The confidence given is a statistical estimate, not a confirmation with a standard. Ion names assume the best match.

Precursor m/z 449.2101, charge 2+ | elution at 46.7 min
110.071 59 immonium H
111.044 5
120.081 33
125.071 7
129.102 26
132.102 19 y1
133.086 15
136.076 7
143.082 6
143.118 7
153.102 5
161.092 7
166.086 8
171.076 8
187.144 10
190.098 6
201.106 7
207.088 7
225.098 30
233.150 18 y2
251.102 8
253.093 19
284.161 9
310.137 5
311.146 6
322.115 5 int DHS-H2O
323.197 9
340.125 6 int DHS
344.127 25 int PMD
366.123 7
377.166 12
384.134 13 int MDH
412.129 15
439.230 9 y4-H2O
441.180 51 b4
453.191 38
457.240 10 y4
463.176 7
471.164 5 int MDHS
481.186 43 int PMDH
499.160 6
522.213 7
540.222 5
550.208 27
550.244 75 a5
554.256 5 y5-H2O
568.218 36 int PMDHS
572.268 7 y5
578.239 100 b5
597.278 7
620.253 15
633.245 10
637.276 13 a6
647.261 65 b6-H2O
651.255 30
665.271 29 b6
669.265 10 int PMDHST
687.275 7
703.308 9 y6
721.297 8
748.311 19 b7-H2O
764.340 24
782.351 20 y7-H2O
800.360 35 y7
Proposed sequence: PPMDHSTI
Certainty: 99%
PTMs: none | Chemical formula: C38H60N10O13S | Calculated mass: 896.4062 Da | Precursor error: -0.6 ppm | Share of listed intensity explained: 59% | Bond coverage: 7 of 7 | Protein match: Calponin-2 (CNN2, Q99439) | Taxon: Homo sapiens | Measured neutral mass: 896.406 Da

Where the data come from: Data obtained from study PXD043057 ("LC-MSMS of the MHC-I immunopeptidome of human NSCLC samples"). The sample derives from Homo sapiens. Recorded for this sample: material: lung tumor tissue; clinical group: non-small cell lung carcinoma; extract: MHC class I immunoprecipitation (W6/32), eluted peptides. Undigested sample; no protease applied. Measurements were performed with orbitrap as the instrument.